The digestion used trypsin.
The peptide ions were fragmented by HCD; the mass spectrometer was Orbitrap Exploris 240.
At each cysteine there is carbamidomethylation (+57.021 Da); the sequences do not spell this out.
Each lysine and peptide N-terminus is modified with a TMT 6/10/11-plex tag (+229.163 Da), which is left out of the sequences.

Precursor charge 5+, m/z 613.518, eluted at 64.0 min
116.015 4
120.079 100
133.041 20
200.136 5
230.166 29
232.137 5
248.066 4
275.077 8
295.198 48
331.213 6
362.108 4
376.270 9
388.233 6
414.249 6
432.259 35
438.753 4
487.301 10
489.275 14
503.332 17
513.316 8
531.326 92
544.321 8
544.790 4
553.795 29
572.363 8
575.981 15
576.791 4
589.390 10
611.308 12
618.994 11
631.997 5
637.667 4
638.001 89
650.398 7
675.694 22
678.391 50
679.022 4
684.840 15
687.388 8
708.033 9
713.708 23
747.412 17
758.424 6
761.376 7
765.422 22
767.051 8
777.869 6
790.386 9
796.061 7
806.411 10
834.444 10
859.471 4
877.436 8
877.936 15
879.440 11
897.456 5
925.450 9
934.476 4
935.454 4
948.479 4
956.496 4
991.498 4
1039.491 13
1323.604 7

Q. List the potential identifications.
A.
* TTVFSCNLGEKFDETTADGRK	99%

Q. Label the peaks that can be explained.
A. imm(F) 120.079, imm(C(cam)) 133.041, tag ion 230.166, internal SC 248.066, internal CN 275.077, y3 2+ 295.198, b1 331.213, internal SCN 362.108, y1 376.270, y5 2+ 388.233, b2-H2O 414.249, b2 432.259, y6 2+ 438.753, internal EK 487.301, y7 2+ 489.275, a3 503.332, b3-H2O 513.316, b3 531.326, internal GEK 544.321, y8-H2O 2+ 544.790, y8 2+ 553.795, y3-NH3 572.363, y11 3+ 575.981, y3 589.390, y9 2+ 611.308, y12 3+ 618.994, y13 3+ 638.001, a4 650.398, y14 3+ 675.694, b4 678.391, y10 2+ 684.840, y4-NH3 687.388, y15 3+ 713.708, b5-H2O 747.412, y5-NH3 758.424, b5 765.422, y16 3+ 767.051, y17 3+ 796.061, y6-NH3 859.471, a6 897.456, b6 925.450, y13 2+ 956.496, b7 1039.491

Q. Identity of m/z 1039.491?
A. For m/z 1039.491, the assignment is b7: the first 7 residues (TTVFSCN), charge 1+.

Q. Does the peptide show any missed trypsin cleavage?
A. Yes; the enzyme missed 2, after K11 and R20.

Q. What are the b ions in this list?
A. b1, b2, b3, b4, b5, b6 and b7.